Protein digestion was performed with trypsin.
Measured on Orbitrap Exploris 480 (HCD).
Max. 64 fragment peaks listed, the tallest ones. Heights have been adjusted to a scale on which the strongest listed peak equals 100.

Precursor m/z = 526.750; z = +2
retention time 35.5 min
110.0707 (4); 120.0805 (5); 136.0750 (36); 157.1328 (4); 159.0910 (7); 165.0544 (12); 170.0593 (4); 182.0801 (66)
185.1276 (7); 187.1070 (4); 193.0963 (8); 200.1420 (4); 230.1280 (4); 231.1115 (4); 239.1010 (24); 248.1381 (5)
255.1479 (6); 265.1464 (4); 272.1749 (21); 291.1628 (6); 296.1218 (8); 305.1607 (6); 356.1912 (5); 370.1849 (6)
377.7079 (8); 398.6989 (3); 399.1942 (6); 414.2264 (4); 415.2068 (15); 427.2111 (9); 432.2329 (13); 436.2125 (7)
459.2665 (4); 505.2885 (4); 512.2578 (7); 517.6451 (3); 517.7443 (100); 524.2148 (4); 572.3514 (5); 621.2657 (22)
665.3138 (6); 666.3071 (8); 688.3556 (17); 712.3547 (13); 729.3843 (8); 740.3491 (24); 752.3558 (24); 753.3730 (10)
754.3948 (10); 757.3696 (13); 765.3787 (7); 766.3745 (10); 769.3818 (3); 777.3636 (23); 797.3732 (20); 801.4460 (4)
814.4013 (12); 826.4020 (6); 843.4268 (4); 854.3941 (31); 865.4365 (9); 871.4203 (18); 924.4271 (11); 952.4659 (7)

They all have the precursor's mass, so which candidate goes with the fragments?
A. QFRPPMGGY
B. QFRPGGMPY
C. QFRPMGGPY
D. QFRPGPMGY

A. Ion matches (b and y): 13 for A, 9 for B, 9 for C and 11 for D.

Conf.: 99%
Peak labels: 182.0801 y1; 239.1010 y2; 296.1218 y3; 524.2148 y5; 621.2657 y6; 777.3636 y7; 924.4271 y8; 432.2329 b3; 265.1464 b4 2+; 757.3696 b6; 814.4013 b7; 871.4203 b8; 436.2125 b8 2+; 414.2264 b3-H2O; 415.2068 b3-NH3; 512.2578 b4-NH3; 305.1607 b5-NH3 2+; 740.3491 b6-NH3; 370.1849 b6-H2O 2+; 797.3732 b7-NH3; 398.6989 b7-H2O 2+; 399.1942 b7-NH3 2+; 854.3941 b8-NH3; 427.2111 b8-H2O 2+; 248.1381 a2; 729.3843 a6; 843.4268 a8; 517.7443 prec-H2O 2+; 120.0805 F immonium; 136.0750 Y immonium